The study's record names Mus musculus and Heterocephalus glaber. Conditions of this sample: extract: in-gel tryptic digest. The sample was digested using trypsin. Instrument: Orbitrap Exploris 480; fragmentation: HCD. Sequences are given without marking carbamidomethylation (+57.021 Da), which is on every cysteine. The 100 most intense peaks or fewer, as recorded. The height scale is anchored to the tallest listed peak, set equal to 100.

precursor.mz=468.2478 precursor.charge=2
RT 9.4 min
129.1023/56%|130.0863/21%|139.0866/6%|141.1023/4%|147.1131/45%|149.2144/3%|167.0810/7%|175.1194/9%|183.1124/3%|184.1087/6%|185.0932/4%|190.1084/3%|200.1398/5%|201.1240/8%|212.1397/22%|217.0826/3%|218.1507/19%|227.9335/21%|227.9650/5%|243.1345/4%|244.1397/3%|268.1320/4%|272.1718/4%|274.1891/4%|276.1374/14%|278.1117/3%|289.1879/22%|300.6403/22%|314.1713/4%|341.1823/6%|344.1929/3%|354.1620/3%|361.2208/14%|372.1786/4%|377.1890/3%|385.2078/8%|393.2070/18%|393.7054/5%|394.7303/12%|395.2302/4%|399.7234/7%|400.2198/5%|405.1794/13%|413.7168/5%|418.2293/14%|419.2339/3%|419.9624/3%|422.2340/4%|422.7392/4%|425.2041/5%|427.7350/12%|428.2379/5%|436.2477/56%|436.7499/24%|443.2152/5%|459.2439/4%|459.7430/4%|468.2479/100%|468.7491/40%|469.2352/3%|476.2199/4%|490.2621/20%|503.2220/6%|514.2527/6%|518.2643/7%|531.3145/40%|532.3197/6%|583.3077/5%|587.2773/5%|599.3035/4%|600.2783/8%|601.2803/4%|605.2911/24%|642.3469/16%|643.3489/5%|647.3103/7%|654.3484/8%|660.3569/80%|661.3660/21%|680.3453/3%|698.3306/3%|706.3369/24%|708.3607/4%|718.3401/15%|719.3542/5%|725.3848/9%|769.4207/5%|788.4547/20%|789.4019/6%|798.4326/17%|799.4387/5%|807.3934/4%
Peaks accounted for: 147.1131 y(1), 218.1507 y(2), 289.1879 y(3), 418.2293 y(4), 531.3145 y(5), 660.3569 y(6), 788.4547 y(7), 394.7303 y(7) 2+, 276.1374 b(2), 405.1794 b(3), 518.2643 b(4), 647.3103 b(5), 718.3401 b(6), 129.1023 y(1)-H2O, 130.0863 y(1)-NH3, 200.1398 y(2)-H2O, 201.1240 y(2)-NH3, 400.2198 y(4)-H2O, 642.3469 y(6)-H2O, 212.1397 b(2)-CH4SO, 341.1823 b(3)-CH4SO, 583.3077 b(5)-CH4SO, 654.3484 b(6)-CH4SO, 725.3848 b(7)-CH4SO, 377.1890 a(3), 436.2477 p-CH4SO 2+, 459.2439 p-H2O 2+, 468.2479 p 2+, 243.1345 internal EL, 314.1713 internal LEA, 372.1786 internal ELE, 385.2078 internal LEAA, 443.2152 internal ELEA, 395.2302 y(7) 2+ isotope, 419.2339 y(4) isotope, 436.7499 p-CH4SO 2+ isotope, 459.7430 p-H2O 2+ isotope, 468.7491 p 2+ isotope, 532.3197 y(5) isotope, 643.3489 y(6)-H2O isotope, 661.3660 y(6) isotope
Best hit: M(+15.99)KELEAAK
Probability correct: 99%
Modified residues: oxidation on M1
Calculated mass: 934.4794 Da
Precursor error: +1.8 ppm
Share of listed intensity explained: 68%
Bonds covered: 7 of 7
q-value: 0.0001
Measured neutral mass: 934.481 Da